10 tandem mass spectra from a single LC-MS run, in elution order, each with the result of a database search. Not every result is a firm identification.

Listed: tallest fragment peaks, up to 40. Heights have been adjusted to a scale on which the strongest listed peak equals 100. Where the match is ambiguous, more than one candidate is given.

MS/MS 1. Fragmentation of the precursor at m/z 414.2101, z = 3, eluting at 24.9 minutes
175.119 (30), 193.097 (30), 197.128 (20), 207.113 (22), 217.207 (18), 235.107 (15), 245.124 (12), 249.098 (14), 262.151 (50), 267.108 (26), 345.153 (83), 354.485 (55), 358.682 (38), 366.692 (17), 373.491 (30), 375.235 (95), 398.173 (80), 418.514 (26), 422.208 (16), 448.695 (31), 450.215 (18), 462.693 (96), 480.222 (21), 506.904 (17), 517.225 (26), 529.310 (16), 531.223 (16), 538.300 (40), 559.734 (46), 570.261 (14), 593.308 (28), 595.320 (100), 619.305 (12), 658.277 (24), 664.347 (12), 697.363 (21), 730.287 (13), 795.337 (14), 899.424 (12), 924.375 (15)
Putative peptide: ELVSDAN(deam)QHVK
Estimated probability: 0.25
Could also be: ELVSDANQ(deam)HVK (0.05); something unlisted (0.70)
Neutral mass: 1239.608 Da
Explained peaks under the best match: 450.215 y8++; 697.363 y6+; 899.424 y8+

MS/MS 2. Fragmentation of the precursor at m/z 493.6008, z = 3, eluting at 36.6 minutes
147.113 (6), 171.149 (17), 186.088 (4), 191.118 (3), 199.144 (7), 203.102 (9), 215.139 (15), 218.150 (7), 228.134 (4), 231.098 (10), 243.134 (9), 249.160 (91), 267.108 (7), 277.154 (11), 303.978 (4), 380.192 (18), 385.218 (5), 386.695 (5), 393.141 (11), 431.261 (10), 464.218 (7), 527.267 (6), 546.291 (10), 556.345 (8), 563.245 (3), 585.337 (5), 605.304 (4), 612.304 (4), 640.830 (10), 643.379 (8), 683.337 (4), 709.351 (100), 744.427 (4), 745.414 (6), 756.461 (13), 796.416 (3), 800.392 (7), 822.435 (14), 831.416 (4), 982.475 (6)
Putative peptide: VVAGVAN(deam)ALAHRYH
Estimated probability: 0.85
Could also be: something unlisted (0.15)
Organism: Bos taurus
Neutral mass: 1477.781 Da
Order not fixed by the main ion series: G4-V5, N7-A8, H11-H14
Explained peaks: 171.149 a2+; 199.144 b2+; 527.267 y9++; 605.304 y11++; 612.304 y4+; 640.830 y12++; 683.337 y5+; 796.416 y6+; 982.475 y8+

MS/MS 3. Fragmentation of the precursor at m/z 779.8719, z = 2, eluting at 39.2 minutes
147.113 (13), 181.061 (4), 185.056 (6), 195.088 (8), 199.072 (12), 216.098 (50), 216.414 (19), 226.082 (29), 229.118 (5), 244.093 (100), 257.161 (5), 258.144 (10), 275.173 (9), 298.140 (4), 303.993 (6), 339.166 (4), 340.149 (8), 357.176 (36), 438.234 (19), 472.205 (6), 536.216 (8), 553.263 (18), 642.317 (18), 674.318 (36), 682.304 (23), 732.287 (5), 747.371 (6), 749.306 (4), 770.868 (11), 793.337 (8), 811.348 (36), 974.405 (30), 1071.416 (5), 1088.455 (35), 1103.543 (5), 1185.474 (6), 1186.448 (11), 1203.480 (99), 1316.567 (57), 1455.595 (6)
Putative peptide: HGTSSEDSLLQDAAK
Estimated probability: 0.25
Could also be: NEVEKC(cam)TKYMQK at M+1 (0.20); something unlisted (0.55)
Neutral mass: 1557.729 Da
Explained peaks under the best match: 147.113 y1+; 195.088 b2+; 674.318 y13-NH3++; 770.868 p-H2O++

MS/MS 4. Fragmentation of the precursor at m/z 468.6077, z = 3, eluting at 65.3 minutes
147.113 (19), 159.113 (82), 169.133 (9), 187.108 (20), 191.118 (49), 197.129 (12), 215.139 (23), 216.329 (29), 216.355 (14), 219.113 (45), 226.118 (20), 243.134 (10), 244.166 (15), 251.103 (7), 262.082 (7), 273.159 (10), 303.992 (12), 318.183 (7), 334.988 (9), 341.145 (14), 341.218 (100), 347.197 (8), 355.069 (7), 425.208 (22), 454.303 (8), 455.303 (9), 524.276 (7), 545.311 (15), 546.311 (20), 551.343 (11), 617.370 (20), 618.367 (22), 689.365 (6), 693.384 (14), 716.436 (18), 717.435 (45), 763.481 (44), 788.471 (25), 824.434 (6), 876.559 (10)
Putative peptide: SVDPQIPHLVAVK at M+1
Estimated probability: 0.99
Could also be: none
Organism: Bos taurus
Neutral mass: 1402.801 Da (M+1 peak)
Order not fixed by the main ion series: S1-V2, P4-Q5, P7-V10, A11-V12
Explained peaks: 147.113 y1+; 159.113 y3++; 187.108 b2+; 341.145 DPQ internal; 551.343 y10++; 763.481 y7+; 876.559 y8+

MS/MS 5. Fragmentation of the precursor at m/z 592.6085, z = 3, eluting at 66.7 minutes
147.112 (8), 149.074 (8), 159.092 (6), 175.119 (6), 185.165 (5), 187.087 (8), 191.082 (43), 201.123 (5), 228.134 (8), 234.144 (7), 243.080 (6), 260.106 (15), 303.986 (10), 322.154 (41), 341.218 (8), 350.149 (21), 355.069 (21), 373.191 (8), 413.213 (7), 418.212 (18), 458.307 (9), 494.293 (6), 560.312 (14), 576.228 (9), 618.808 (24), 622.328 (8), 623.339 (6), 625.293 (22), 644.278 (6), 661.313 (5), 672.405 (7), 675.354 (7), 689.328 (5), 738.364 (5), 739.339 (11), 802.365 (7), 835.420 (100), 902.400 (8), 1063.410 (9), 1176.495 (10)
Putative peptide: MQLVQLC(cam)YN(deam)PDHEK
Estimated probability: 0.35
Could also be: MQLVQ(deam)LC(cam)YNPDHEK (0.25); something unlisted (0.40)
Neutral mass: 1774.804 Da
Explained peaks under the best match: 147.112 y1+; 243.080 b2-NH3+; 260.106 b2+; 373.191 b3+; 413.213 y3+; 625.293 y5+; 1063.410 y8+; 1176.495 y9+

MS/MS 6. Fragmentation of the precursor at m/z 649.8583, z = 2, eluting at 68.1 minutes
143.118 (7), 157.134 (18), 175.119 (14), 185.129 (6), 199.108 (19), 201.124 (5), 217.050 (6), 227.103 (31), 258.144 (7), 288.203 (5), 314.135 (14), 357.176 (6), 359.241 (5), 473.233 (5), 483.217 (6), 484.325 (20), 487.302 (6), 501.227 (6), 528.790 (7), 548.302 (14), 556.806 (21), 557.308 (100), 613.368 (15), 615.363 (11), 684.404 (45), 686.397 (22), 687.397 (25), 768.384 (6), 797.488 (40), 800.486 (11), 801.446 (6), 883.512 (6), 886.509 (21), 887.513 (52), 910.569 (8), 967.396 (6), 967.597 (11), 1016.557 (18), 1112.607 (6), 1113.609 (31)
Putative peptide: GADSGLLAEPVIR at M+1
Estimated probability: 0.99
Could also be: none
Organism: Bos taurus
Neutral mass: 1297.702 Da (M+1 peak)
Order not fixed by the main ion series: G1-S4, P10-V11
Explained peaks: 175.119 y1+; 258.144 SGL internal; 288.203 y2+; 473.233 a6+; 483.217 b6-H2O+; 484.325 y4+; 501.227 b6+; 613.368 y5+; 684.404 y6+; 797.488 y7+; 910.569 y8+; 967.597 y9+

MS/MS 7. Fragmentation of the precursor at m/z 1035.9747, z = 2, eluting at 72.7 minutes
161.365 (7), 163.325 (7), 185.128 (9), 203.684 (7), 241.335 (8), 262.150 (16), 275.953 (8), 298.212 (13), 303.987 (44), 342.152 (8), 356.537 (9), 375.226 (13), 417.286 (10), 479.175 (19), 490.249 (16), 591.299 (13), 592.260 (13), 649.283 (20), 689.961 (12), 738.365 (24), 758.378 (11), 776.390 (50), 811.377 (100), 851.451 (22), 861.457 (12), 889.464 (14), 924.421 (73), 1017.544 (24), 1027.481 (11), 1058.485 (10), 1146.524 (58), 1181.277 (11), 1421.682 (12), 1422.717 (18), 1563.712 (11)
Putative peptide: SVFDGRFDPATLDEEESR at M+1
Estimated probability: 0.60
Could also be: something unlisted (0.40)
Neutral mass: 2069.935 Da (M+1 peak)
Explained peaks: 262.150 y2+; 649.283 y5+; 811.377 y14++; 924.421 b8+; 1146.524 y10+; 1421.682 b13+

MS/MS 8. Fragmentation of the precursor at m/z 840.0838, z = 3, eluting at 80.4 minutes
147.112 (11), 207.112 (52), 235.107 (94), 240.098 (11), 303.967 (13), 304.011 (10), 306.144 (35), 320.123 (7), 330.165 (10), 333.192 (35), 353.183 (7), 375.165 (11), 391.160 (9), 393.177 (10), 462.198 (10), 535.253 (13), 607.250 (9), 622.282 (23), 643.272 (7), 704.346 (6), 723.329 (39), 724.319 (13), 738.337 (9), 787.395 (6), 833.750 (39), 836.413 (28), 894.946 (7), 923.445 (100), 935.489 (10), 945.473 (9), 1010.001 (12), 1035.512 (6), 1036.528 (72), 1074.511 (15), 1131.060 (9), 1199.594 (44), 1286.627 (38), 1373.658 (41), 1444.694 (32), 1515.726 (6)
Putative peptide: QQLEETSEIRSDVEQLDQEIK at M+1
Estimated probability: 0.90
Could also be: none
Organism: Bos taurus
Neutral mass: 2517.230 Da (M+1 peak)
Order not fixed by the main ion series: S7-V13, E14-I20
Explained peaks: 147.112 y1+; 240.098 b2-NH3+; 330.165 SEI internal; 353.183 b3-NH3+; 833.750 p-H2O+++; 894.946 y15++; 945.473 y16++; 1010.001 y17++; 1074.511 y18++; 1131.060 y19++; 1515.726 b13+

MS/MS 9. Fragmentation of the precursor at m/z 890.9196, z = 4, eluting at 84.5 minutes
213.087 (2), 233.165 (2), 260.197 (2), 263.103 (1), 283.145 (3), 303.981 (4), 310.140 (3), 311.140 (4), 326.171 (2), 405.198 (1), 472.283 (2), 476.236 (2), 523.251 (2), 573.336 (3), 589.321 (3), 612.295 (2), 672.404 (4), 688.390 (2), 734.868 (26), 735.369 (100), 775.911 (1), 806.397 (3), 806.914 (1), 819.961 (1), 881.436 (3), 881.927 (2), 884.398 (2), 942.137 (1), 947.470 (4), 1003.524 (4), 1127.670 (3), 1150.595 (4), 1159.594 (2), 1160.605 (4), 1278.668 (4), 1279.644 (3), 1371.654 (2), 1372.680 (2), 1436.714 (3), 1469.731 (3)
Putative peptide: FDDSSIQLFGSGIQPHHC(cam)DLTNM(ox)DGVVTVTPR at M+1
Estimated probability: 0.45
Could also be: FDDSSIQLFGSGIQP(ox)HHC(cam)DLTNMDGVVTVTPR at M+1 (0.05); FDDSSIQLFGSGIQPHHC(cam)DLTN(deam)M(ox)DGVVTVTPR (0.05); something unlisted (0.45)
Neutral mass: 3559.649 Da (M+1 peak)
Explained peaks under the best match: 263.103 b2+; 472.283 y4+; 573.336 y5+; 672.404 y6+

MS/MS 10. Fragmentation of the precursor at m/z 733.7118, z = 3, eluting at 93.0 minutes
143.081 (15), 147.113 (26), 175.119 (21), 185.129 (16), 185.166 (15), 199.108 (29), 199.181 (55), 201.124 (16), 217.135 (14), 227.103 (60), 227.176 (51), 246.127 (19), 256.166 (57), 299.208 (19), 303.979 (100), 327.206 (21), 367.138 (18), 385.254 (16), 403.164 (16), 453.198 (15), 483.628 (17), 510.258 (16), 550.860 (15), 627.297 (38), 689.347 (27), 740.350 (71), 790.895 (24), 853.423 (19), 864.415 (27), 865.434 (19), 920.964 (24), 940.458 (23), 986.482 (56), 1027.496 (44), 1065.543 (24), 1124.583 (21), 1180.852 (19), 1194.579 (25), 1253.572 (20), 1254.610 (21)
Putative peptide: IIMLFTDGGEERAQEIFTK at M+1
Estimated probability: 0.90
Could also be: none
Organism: Bos taurus
Neutral mass: 2198.114 Da (M+1 peak)
Order not fixed by the main ion series: D7-T18
Explained peaks: 147.113 y1+; 199.181 a2+; 227.176 b2+; 740.350 y13++; 790.895 y14++; 864.415 y15++; 920.964 y16++; 986.482 y17++

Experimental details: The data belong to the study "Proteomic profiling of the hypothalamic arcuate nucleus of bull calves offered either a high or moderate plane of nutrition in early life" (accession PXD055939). This one is from Bos taurus. Protease used: trypsin. Note that the data were acquired on Q Exactive HF with HCD fragmentation.